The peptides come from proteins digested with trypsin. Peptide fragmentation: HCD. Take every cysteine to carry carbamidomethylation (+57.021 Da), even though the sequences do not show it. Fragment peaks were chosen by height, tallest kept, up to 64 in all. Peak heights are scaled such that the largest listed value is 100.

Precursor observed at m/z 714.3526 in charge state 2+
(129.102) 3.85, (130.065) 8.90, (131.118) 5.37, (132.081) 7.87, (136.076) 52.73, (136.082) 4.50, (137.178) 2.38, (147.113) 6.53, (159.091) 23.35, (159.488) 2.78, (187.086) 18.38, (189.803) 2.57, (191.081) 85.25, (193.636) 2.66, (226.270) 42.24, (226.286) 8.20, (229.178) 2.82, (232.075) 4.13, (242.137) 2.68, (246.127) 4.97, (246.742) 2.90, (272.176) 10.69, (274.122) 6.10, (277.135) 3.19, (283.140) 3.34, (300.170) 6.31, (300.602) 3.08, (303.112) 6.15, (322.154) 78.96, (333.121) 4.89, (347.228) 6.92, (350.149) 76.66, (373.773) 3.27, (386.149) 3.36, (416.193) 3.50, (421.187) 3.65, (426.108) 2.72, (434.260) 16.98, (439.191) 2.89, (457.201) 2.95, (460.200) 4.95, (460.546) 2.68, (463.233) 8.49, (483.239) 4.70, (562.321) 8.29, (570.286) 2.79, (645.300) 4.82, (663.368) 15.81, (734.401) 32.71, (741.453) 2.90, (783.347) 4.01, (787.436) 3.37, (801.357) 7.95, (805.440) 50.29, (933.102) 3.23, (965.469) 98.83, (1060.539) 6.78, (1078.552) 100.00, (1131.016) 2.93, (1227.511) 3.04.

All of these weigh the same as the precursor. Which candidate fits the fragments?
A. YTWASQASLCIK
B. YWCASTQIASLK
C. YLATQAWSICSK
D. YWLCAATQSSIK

Choice D (YWLCAATQSSIK). For the b and y ions, the match counts are 1 for A, 4 for B, 1 for C and 12 for D.

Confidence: high
Fragment matches:
129.102 → y1-H2O
136.076 → imm(Y)
147.113 → y1
159.091 → imm(W)
232.075 → int CA
246.127 → int LC-CO
272.176 → int WL-CO
274.122 → int LC
300.170 → int WL
303.112 → int CAA
322.154 → a2
347.228 → y3
350.149 → b2
416.193 → int LCAA
434.260 → y4
460.200 → int WLC
463.233 → b3
483.239 → y9++
562.321 → y5
663.368 → y6
734.401 → y7
787.436 → y8-H2O
805.440 → y8
965.469 → y9
1060.539 → y10-H2O
1078.552 → y10